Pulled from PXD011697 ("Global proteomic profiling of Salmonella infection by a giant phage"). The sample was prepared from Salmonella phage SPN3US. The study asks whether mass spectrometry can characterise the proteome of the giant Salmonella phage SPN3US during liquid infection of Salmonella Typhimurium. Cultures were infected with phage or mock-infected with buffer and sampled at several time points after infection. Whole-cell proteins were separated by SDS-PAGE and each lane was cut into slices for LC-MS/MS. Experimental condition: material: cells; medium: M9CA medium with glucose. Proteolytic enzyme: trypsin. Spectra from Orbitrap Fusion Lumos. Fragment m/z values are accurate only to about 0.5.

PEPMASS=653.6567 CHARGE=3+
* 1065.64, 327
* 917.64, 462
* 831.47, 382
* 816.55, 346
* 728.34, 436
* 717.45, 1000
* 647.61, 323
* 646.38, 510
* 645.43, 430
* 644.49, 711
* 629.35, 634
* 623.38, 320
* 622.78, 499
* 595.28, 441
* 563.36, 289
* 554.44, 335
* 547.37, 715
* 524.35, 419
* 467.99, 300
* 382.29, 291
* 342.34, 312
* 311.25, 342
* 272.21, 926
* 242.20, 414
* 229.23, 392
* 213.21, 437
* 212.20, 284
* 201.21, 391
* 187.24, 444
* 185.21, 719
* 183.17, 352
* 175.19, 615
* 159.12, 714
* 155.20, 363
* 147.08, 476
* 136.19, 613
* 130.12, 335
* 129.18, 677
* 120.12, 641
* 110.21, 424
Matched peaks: y1 = 175.19; y5 = 547.37; y6 = 646.38; y7 = 717.45; y8 = 816.55; y9 = 917.64; b2 = 155.20; b3 = 242.20; b7 = 629.35; b8 = 728.34; b4-H2O = 311.25; b5-H2O = 382.29; b11-H2O 2+ = 563.36; imm. W = 159.12
Peptide call: (+26.02)-AGSSANDVWQTVAVGESVR
Estimated probability: 90%
Intensity explained: 37% | Backbone bonds with an ion: 10 of 18 | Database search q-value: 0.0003 | Organism: Salmonella phage | Stretches of unproven order: A1-G2, S4-D7, W9-Q10, G15-V18